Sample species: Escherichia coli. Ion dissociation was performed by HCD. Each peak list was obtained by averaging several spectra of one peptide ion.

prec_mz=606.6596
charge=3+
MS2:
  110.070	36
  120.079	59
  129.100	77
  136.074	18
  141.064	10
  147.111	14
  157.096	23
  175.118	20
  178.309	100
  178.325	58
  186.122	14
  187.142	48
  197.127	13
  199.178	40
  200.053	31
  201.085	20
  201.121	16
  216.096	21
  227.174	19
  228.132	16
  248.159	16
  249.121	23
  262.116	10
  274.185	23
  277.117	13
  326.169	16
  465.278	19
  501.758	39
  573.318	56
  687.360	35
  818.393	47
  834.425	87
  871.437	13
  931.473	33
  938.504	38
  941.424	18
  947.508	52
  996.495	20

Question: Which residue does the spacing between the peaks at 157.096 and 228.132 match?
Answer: A residue mass of 71.037, that of alanine (A), matches the observed gap of 71.036.

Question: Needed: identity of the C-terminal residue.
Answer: Lysine, K.

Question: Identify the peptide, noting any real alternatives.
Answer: GVAESTINVIFNPVETK - 99%

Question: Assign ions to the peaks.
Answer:
- y1 +K, 147.11
- y2 +T, 248.16
- y5 +PVE, 573.32
- y6 +N, 687.36
- y7 +F, 834.43
- y8 +I, 947.51
- b2 +GV, 157.10
- b3 +A, 228.13
- b9, 871.44
- a2, 129.10
- PVE internal, 326.17
- immonium F, 120.08